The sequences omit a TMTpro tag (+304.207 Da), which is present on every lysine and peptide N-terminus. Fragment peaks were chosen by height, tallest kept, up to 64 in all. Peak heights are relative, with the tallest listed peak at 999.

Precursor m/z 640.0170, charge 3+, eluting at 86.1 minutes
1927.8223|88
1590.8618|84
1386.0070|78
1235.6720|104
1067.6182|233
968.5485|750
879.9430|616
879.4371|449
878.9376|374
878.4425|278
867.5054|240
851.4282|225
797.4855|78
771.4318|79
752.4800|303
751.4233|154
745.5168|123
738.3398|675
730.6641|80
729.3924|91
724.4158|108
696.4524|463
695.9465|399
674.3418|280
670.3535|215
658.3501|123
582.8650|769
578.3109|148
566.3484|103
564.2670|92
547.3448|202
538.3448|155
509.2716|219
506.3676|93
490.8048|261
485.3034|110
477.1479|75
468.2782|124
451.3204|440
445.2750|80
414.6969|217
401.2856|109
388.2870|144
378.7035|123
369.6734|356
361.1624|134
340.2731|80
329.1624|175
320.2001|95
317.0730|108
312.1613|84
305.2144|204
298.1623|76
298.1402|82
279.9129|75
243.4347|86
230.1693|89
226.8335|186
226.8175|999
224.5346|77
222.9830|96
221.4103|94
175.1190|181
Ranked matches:
- GM[Oxidation]NDLVTDITHLIR, probability 99%
Modifications: oxidation on M2
Molecular formula: C76[13C]7H141N21[15N]2O26S
Calculated mass: 1917.0314 Da
Error: -1.2 ppm
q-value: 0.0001
Protein match: Recombinase (Bd2271, Q6MKV6)
Protein positions: 443-456
Protein's organism: Bdellovibrio bacteriovorus
Measured neutral mass: 1917.029 Da
Ions assigned:
* 968.5485 = y8
* 738.3398 = b4
* 752.4800 = y6
* 674.3418 = b4-CH4SO
* 867.5054 = y7
* 1067.6182 = y9
* 851.4282 = b5
* 509.2716 = b2
* 305.2144 = intact tag
* 175.1190 = y1
* 538.3448 = y4
* 401.2856 = y3
* 320.2001 = y5^2+
* 445.2750 = b2-CH4SO

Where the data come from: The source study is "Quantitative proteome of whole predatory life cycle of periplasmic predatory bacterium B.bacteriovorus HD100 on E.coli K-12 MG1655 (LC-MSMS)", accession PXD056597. Organism(s): Bdellovibrio bacteriovorus HD100. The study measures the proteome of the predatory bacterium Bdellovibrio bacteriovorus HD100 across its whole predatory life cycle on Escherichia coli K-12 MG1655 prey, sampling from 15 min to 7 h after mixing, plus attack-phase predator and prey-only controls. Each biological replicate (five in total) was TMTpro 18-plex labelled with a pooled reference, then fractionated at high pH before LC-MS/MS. The sample: strain: HD100 and K-12 MG1655; material: cell pellet; genotype: wild type; medium: Ca/HEPES buffer. Cleaved with trypsin. Spectra were acquired on Orbitrap Fusion Lumos.